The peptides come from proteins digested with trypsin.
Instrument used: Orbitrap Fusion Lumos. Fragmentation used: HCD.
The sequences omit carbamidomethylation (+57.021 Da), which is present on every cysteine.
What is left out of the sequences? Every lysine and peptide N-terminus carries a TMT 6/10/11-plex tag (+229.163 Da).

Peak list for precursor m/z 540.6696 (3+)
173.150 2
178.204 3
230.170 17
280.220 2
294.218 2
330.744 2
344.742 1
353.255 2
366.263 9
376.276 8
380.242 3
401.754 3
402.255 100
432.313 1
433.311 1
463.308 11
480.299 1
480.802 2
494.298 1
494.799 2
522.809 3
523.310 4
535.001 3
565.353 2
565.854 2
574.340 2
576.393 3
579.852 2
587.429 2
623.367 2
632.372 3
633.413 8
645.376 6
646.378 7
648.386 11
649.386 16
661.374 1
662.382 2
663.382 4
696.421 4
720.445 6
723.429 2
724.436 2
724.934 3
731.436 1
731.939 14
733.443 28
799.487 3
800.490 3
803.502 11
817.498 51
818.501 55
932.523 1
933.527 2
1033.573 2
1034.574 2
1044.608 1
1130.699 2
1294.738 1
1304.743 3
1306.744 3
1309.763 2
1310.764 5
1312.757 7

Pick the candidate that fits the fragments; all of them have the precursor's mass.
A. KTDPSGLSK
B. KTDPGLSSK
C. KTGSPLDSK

Which one? A, KTDPSGLSK.

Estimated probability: 99%
Peak assignments:
376.276: y1
463.308: y2
576.393: y3
633.413: y4
720.445: y5
817.498: y6
932.523: y7
1033.573: y8
587.429: b1
294.218: b1++
344.742: b2++
803.502: b3
402.255: b3++
494.298: b5++
1044.608: b6
522.809: b6++
799.487: y6-H2O
230.170: cleaved tag
523.310: b6++ 13C
800.490: y6-H2O 13C